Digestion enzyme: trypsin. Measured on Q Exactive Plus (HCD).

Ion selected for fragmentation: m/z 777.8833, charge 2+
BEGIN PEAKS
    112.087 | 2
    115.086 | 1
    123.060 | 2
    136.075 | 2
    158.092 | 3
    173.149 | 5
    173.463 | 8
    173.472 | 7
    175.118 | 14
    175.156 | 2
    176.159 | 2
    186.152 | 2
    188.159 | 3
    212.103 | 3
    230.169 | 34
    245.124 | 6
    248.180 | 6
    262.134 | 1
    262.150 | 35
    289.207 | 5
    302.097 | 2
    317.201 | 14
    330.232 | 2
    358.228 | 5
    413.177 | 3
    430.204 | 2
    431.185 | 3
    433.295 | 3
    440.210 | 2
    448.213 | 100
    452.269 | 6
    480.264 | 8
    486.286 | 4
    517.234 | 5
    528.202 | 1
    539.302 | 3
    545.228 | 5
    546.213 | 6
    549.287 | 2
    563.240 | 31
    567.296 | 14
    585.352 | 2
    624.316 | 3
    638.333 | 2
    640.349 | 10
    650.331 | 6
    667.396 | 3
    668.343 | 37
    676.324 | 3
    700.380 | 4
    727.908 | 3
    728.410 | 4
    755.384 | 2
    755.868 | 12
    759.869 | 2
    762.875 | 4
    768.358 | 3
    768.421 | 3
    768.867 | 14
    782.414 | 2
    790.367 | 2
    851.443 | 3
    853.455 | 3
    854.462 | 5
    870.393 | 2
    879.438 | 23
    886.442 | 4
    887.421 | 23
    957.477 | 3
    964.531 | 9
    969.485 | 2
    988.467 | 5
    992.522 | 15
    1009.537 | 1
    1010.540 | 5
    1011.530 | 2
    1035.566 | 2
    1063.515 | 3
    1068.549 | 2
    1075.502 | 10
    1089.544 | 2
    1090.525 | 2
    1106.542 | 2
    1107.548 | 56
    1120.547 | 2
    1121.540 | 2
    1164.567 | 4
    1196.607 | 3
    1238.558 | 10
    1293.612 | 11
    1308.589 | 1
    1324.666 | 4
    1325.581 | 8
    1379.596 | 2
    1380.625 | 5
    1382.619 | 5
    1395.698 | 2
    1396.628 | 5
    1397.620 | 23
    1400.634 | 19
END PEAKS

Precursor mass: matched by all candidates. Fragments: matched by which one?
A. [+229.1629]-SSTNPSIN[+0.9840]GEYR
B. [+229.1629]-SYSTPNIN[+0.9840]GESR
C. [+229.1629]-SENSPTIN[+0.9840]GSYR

Candidate B. Per candidate, the matched b and y ions number 4 for A, 19 for B and 4 for C.

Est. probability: 99%
Fragment ions: y1 = 175.12, y2 = 262.15, y4 = 448.21, y5 = 563.24, y6 = 676.32, y7 = 790.37, y8 = 887.42, y9 = 988.47, y10 = 1075.50, y11 = 1238.56, b1 = 317.20, b2 = 480.26, b3 = 567.30, b4 = 668.34, b6 = 879.44, b7 = 992.52, b8 = 1107.55, b9 = 1164.57, b10 = 1293.61, y1-17 = 158.09, y2-17 = 245.12, y4-18 = 430.20, y4-17 = 431.19, y5-18 = 545.23, y5-17 = 546.21, y8-17 = 870.39, b3-18 = 549.29, b4-18 = 650.33, b8-18 = 1089.54, b8-17 = 1090.53, a1 = 289.21, a2 = 452.27, a3 = 539.30, a4 = 640.35, a6 = 851.44, a7 = 964.53, internal-PN = 212.10, internal-N[+0.9840]GE = 302.10, internal-PNIN[+0.9840] = 440.21, imm. R-17 = 112.09, imm. Y = 136.08, intact tag = 230.17